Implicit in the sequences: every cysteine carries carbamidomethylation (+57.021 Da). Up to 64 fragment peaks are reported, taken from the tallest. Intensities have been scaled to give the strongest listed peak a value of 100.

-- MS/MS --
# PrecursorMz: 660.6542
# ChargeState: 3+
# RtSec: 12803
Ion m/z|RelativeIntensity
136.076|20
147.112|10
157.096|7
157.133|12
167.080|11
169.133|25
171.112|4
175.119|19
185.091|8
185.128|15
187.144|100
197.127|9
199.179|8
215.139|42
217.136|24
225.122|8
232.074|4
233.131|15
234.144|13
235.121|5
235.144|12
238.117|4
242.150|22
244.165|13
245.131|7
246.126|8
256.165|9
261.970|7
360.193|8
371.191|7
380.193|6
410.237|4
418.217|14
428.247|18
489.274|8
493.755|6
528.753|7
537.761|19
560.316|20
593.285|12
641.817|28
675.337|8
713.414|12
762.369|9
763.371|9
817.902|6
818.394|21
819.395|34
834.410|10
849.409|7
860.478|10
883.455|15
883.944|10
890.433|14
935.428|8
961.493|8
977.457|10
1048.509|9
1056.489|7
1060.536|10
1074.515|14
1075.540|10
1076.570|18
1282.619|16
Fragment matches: 175.119 = y(1), 489.274 = y(4), 560.316 = y(5), 675.337 = y(6), 762.369 = y(7), 819.395 = y(8), 890.433 = y(9), 977.457 = y(10), 1074.515 = y(11), 537.761 = y(11)^2, 185.128 = b(2), 256.165 = b(3), 1056.489 = y(11)-H2O, 528.753 = y(11)-H2O^2, 593.285 = y(12)-H2O^2, 157.133 = a(2)
Best match: IAAFCLTEPSAGSDANSIR 0.99
Chemical formula: C83H134N24O30S; Precursor mass error: -0.5 ppm; Matched intensity: 25%; Cleavages seen: 11 of 18; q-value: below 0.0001; Observed mass: 1978.941 Da; Stretches of unproven order: I1-A2, F4-E8, N16-I18

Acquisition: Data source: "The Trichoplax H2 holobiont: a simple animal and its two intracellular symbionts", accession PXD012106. The sample analysed here came from Trichoplax sp. H2. Sample conditions: material: whole animals. Proteins were cut into peptides with trypsin. The measurements used Q Exactive as the mass spectrometer and HCD for fragmentation.